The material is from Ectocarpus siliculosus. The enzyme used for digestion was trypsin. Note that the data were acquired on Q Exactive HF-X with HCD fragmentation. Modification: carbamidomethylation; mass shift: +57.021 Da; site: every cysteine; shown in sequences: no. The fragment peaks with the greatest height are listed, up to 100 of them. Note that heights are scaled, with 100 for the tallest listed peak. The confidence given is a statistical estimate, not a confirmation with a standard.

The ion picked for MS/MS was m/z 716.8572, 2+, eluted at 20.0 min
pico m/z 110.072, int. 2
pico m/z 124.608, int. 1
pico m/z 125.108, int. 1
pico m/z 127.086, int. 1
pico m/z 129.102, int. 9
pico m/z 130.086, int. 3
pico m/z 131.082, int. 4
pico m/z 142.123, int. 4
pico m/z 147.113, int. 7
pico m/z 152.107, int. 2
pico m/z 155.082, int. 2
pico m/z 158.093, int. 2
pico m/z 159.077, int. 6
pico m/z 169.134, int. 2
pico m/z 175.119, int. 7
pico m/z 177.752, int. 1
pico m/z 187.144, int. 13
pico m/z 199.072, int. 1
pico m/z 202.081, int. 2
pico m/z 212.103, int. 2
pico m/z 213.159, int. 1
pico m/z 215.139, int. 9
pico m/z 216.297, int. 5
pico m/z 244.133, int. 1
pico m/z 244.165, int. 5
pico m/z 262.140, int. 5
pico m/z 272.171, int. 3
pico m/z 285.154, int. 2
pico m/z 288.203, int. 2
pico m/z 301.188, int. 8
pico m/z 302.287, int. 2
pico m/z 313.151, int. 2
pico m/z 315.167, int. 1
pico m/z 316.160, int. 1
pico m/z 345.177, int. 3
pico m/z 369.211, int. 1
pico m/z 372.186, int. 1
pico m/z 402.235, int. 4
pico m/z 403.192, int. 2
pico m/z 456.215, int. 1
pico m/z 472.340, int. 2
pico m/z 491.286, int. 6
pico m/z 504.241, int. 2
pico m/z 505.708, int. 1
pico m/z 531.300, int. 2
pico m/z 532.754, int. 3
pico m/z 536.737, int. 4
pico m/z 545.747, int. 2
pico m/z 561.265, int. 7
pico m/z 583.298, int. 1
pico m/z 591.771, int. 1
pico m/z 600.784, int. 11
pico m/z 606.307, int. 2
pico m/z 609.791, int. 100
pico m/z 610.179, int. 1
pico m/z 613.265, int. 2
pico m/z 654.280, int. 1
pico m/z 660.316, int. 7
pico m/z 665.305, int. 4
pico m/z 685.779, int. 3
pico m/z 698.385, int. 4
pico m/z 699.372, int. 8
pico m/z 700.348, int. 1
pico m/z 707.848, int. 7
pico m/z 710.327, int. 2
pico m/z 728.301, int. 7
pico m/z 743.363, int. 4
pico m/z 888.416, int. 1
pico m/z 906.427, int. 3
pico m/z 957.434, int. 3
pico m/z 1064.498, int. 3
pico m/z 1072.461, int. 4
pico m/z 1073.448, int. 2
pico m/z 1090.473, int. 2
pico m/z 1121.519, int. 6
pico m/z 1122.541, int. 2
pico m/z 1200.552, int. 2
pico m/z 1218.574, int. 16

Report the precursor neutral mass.
From (m/z − 1.00728) × 2 we get 1431.700 Da.

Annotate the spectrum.
- 147.113: y1
- 262.140: y2
- 491.286: y4
- 606.307: y5
- 743.363: y6
- 372.186: y6++
- 906.427: y7
- 504.241: y8++
- 1064.498: y9
- 532.754: y9++
- 1121.519: y10
- 561.265: y10++
- 1218.574: y11
- 609.791: y11++
- 660.316: y12++
- 215.139: b2
- 369.211: b4
- 129.102: y1-H2O
- 130.086: y1-NH3
- 244.133: y2-H2O
- 888.416: y7-H2O
- 1200.552: y11-H2O
- 600.784: y11-H2O++
- 187.144: a2
- 707.848: precursor-H2O++
- 127.086: PG-CO internal
- 131.082: GT-CO internal
- 155.082: PG internal
- 159.077: GT internal
- 212.103: PGG internal
- 313.151: TPGG internal
- 345.177: DTK internal
- 110.072: imm. H

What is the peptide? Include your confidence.
LTPGGTYHDTKDK (confidence 99%)

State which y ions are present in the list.
y1, y2, y4, y5, y6, y7, y8, y9, y10, y11 and y12.

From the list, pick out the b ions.
b2 and b4.